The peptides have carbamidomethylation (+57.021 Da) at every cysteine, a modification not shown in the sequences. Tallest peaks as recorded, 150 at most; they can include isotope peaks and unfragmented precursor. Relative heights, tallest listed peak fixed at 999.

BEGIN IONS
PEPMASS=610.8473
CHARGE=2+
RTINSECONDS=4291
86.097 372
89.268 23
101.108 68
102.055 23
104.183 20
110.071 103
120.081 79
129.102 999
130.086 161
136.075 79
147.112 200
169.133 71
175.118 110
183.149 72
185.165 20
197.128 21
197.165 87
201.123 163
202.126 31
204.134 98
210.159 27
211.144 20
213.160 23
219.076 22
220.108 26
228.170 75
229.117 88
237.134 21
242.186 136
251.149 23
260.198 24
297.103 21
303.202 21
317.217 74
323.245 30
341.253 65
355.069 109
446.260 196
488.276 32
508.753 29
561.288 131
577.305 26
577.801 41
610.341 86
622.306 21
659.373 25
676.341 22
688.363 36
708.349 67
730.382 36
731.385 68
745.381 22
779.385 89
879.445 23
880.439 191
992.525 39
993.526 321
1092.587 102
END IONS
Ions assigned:
y1 +K: 147.11
y2 +L: 260.20
y3 +G: 317.22
y4 +E: 446.26
y5 +N[Deamidated]: 561.29
y6 +F: 708.35
y7 +A: 779.39
y8 +T: 880.44
y9 +I: 993.53
y10 +V: 1092.59
b2 +KV: 228.17
b3 +I: 341.25
y1-H2O: 129.10
y1-NH3: 130.09
y2-H2O: 242.19
b2-H2O: 210.16
b2-NH3: 211.14
b3-H2O: 323.25
a1: 101.11
VI-CO internal: 185.17
VI internal: 213.16
imm(L/I): 86.10
imm(E): 102.06
imm(F): 120.08
ID: KVITAFN[Deamidated]EGLK - 0.99
Matched intensity: 67% | Bond coverage: 10 of 10

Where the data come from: The digesting enzyme was trypsin. Instrument of acquisition: Q Exactive Plus.